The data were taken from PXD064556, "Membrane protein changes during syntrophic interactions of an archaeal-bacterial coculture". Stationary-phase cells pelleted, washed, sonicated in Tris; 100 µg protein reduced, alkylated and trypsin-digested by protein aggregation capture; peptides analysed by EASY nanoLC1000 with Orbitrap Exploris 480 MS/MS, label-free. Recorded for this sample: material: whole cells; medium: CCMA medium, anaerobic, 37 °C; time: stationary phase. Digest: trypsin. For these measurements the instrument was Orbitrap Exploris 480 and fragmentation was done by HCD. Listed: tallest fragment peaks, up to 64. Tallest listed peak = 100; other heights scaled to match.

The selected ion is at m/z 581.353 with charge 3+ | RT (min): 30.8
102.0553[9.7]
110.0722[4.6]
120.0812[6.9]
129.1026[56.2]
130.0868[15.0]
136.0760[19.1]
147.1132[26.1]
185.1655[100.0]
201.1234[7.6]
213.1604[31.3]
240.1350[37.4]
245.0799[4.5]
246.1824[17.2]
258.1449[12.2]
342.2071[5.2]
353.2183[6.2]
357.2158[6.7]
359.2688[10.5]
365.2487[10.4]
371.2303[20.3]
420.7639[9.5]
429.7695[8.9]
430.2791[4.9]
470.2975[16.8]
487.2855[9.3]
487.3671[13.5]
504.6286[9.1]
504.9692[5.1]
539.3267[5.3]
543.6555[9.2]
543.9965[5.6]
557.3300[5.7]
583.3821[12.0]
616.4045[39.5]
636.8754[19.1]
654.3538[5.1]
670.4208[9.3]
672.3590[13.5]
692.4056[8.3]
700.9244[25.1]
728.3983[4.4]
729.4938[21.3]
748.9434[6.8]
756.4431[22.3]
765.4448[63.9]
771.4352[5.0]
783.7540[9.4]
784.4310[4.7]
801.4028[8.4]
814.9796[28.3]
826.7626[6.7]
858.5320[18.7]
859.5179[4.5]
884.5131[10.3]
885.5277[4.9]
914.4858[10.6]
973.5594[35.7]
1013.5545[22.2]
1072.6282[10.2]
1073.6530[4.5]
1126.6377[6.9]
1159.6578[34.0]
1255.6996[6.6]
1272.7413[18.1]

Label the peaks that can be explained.
147.11: y1 +K; 246.18: y2 +V; 359.27: y3 +I; 487.37: y4 +K; 616.40: y5 +E; 729.49: y6 +I; 365.25: y6^2; 858.53: y7 +E; 429.77: y7^2; 973.56: y8 +D; 487.29: y8^2; 1072.63: y9 +V; 1159.66: y10 +S; 1272.74: y11 +I; 636.88: y11^2; 700.92: y12^2 +K; 765.44: y13^2 +E; 814.98: y14^2 +V; 543.66: y14^3; 213.16: b2 +LV; 342.21: b3 +E; 470.30: b4 +K; 583.38: b5 +I; 670.42: b6 +S; 884.51: b8 +VD; 1013.55: b9 +E; 1126.64: b10 +I; 129.10: y1-H2O; 130.09: y1-NH3; 420.76: y7-H2O^2; 692.41: y12-NH3^2; 756.44: y13-H2O^2; 185.17: a2; 201.12: internal IS; 240.14: internal EK-H2O; 245.08: internal DE; 258.14: internal EK; 353.22: internal EKI-H2O; 357.22: internal VEK; 371.23: internal EKI; 102.06: Imm-E

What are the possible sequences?
LVEKISVDEIEKIVK
Assignment confidence: 99%
Competing matches: -